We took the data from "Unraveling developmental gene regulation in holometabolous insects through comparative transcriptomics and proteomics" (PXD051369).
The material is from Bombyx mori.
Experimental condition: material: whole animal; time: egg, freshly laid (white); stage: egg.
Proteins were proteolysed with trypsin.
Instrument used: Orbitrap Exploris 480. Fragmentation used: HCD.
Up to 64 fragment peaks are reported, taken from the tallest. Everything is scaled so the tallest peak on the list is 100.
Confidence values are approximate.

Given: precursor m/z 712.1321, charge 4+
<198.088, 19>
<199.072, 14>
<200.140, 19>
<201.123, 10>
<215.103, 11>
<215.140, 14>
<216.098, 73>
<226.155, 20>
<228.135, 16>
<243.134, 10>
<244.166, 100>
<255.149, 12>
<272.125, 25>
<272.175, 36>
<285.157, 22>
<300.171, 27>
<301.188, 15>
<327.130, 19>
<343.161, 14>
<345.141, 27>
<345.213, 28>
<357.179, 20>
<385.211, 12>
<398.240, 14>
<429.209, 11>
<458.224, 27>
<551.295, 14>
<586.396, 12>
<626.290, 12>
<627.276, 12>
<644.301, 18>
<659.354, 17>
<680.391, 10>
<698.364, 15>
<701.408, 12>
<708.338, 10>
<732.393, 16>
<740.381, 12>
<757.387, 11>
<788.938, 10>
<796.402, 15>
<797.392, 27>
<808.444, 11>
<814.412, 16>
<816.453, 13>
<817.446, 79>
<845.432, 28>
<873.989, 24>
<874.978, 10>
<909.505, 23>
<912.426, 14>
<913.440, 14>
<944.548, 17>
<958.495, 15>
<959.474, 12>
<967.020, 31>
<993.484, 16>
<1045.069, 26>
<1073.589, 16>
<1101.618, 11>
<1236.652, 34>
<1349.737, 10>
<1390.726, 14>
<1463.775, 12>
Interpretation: NTELWLGVDALGLNIYEKDDKLTPK, probability 99%
Molecular formula: C129H205N31O41
Monoisotopic mass: 2844.4909 Da
Bond coverage: 20 of 24
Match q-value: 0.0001
Neutral mass: 2844.499 Da
Annotation:
b2-18	198.088
b2-17	199.072
internal LN-28	200.140
internal VD	215.103
internal LT	215.140
b2	216.098
y2-18	226.155
internal LN	228.135
internal EL	243.134
y2	244.166
internal GVD	272.125
internal LW-28	272.175
internal GLN	285.157
internal LW	300.171
b3-18	327.130
internal GVDA	343.161
b3	345.141
y3	345.213
internal DALG	357.179
internal LGVD	385.211
internal LGLN	398.240
b4	458.224
y5	586.396
b5-18	626.290
b5-17	627.276
b5	644.301
y12^2+	732.393
b6	757.387
y13^2+	788.938
b7-18	796.402
b7-17	797.392
y14-18^2+	808.444
b7	814.412
y7	816.453
y14^2+	817.446
y15^2+	873.989
y16^2+	909.505
y8	944.548
y17-17^2+	958.495
y17^2+	967.020
y19^2+	1045.069
y9	1073.589
y20^2+	1101.618
y10	1236.652
y11	1349.737
y12	1463.775